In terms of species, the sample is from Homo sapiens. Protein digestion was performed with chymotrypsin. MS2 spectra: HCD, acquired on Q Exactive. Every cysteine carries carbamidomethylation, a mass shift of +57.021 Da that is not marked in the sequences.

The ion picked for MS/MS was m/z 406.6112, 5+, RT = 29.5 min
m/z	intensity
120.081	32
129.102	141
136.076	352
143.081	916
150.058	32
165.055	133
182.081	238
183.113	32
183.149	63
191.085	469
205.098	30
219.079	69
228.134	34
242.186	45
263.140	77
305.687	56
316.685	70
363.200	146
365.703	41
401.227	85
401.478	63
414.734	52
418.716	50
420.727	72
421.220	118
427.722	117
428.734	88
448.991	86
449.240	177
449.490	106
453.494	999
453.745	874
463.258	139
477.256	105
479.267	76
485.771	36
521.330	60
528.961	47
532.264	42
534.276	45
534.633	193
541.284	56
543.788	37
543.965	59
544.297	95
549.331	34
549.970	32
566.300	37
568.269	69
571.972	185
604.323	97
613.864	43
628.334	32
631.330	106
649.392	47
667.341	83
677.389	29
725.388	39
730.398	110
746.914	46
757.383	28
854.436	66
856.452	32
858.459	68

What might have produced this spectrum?
SMPIRKDDEVQVVRGHY
Probability: 99%

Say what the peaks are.
y1 +Y	182.08
y4 +RGH	532.26
y5 +V	631.33
y6 +V	730.40
y6(2+)	365.70
y7 +Q	858.46
y8(2+) +V	479.27
y9(2+) +E	543.79
y13(3+)	534.28
y14(3+) +I	571.97
y15(3+) +P	604.32
b2 +SM	219.08
y7-17(2+)	421.22
a2	191.09
imm. Y	136.08

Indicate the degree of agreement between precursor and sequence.
Referenced to the computed m/z of 406.6115, the error is -0.7 ppm.

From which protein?
Ribosomal protein uL24-like (RPL26L1, Q9UNX3), residues 46 to 62; it is shared, with other genes numbering 1.